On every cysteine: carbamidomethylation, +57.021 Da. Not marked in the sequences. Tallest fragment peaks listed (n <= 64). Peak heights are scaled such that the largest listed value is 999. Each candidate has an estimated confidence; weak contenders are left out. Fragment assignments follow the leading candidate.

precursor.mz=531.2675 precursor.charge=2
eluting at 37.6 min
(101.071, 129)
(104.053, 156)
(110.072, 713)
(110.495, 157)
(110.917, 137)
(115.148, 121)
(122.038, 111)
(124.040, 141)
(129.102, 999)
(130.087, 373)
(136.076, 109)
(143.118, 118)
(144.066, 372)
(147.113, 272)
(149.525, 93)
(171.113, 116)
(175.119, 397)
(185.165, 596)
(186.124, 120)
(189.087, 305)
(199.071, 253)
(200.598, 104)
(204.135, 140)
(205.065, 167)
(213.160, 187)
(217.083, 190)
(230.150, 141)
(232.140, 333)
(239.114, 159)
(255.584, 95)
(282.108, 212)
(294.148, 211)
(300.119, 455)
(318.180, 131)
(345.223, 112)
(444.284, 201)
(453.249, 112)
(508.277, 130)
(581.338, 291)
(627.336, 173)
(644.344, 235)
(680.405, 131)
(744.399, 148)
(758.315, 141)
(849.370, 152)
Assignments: 147.11 y1 +K; 294.15 y2 +M(ox); 508.28 y4 +TL; 744.40 y6 +VH; 217.08 b2 +DT; 129.10 y1-H2O; 130.09 y1-NH3; 230.15 y2-CH4SO; 444.28 y4-CH4SO; 581.34 y5-CH4SO; 627.34 y5-H2O; 680.41 y6-CH4SO; 199.07 b2-H2O; 300.12 b3-H2O; 189.09 a2; 104.05 imm M; 110.07 imm H
Rank 1: DTTVHTLM(ox)K (almost certain)
Formula: C44H76N12O16S; Monoisotopic mass: 1060.5223 Da; Cleavages seen: 5 of 8; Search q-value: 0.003; Measured neutral mass: 1060.520 Da; Order not shown by the fragments: D1-T2, V4-H5, T6-L7

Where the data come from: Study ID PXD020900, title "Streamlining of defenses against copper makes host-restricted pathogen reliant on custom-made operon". Sample species: Bordetella bronchiseptica. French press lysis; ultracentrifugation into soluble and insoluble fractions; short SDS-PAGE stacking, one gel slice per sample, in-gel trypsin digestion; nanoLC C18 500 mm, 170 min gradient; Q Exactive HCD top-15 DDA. Sample conditions: material: cells; medium: Stainer-Scholte medium. Proteins were digested with trypsin. Spectrometer: Q Exactive.